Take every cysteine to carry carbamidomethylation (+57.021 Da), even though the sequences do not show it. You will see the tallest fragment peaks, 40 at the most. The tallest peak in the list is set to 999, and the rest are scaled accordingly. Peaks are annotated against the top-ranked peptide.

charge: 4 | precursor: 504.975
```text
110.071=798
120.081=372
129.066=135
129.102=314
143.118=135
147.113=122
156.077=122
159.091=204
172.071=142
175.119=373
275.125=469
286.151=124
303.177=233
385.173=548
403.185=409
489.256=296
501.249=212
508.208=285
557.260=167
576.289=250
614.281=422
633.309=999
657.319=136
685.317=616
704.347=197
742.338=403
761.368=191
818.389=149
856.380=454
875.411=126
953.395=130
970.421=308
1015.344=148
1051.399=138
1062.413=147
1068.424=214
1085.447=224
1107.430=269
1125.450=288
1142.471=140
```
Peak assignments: y_1 +R (175.12), y_2 +Q (303.18), y_3 +W (489.26), y_4 +S (576.29), y_5 +G (633.31), y_6 +A (704.35), y_7 +G (761.37), y_8 +G (818.39), y_9 +G (875.41), b_2 +HH (275.13), b_3 +Q (403.19), b_5 +PG (557.26), b_6 +G (614.28), b_7 +A (685.32), b_8 +G (742.34), b_9 +N (856.38), b_10 +N (970.42), b_11 +N[Deamidated] (1085.45), b_12 +G (1142.47), y_2-NH3 (286.15), b_3-H2O (385.17), b_10-NH3 (953.40), b_11-NH3 (1068.42), b_12-NH3 (1125.45), a_7 (657.32), int. GA (129.07), int. GN (172.07), H immonium (110.07), W immonium (159.09)
Peptide call: HHQPGGAGNNN[Deamidated]GGGGAGSWQR
Certainty: high
PTMs: deamidation on N11; Chemical formula: C81H117N33O29; Calculated monoisotopic mass: 2015.8695 Da; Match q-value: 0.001; Residues whose order the peaks leave open: P4-G5

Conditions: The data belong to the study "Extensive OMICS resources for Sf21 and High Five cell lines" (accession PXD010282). Species in the dataset: Spodoptera frugiperda and Trichoplusia ni. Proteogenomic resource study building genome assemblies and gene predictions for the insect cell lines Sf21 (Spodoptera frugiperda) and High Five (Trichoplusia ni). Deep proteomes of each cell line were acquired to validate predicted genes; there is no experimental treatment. Enzyme: trypsin. Fragment m/z values are singly charged equivalents where a charge could be assigned, and as recorded otherwise.